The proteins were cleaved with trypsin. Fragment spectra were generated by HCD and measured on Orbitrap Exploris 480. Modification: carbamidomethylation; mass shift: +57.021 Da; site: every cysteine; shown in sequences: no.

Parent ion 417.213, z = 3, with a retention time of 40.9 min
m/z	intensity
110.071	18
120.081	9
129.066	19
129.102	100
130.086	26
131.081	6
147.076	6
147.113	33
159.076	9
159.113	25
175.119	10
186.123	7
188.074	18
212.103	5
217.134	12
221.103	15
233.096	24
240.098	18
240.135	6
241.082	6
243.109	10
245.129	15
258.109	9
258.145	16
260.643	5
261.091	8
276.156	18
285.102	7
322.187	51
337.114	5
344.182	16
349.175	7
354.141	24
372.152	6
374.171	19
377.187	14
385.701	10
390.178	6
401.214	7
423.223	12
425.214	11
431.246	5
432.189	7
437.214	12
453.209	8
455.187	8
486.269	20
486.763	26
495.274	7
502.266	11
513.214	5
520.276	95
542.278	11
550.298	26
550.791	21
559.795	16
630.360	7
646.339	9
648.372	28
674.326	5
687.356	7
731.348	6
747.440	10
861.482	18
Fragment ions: 129.102 is y1-H2O; 520.276 is y4; 147.113 is y1; 648.372 is y5; 486.763 is y8-NH3++; 130.086 is y1-NH3; 233.096 is a2; 354.141 is int(EQN-H2O); 550.791 is y9-H2O++; 486.269 is y8-H2O++; 374.171 is int(PFE); 240.098 is int(EQ-H2O); 276.156 is y2; 861.482 is y7; 559.795 is y9++; 258.145 is y2-H2O; 245.129 is int(PF); 423.223 is y3; 217.134 is int(PF-CO); 502.266 is y4-H2O; 747.440 is y6; 243.109 is int(QN); 258.109 is int(EQ); 120.081 is imm F; 261.091 is b2; 630.360 is y5-H2O; 495.274 is y8++; 372.152 is int(EQN); 431.246 is y7++; 260.643 is y4++
Ranking: {"MEQNVKPFEK": "99%"}
Theoretical neutral mass: 1248.6173 Da
Share of listed intensity explained: 62%
Bonds covered: 9 of 9
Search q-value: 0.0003
Order not fixed by the main ion series: none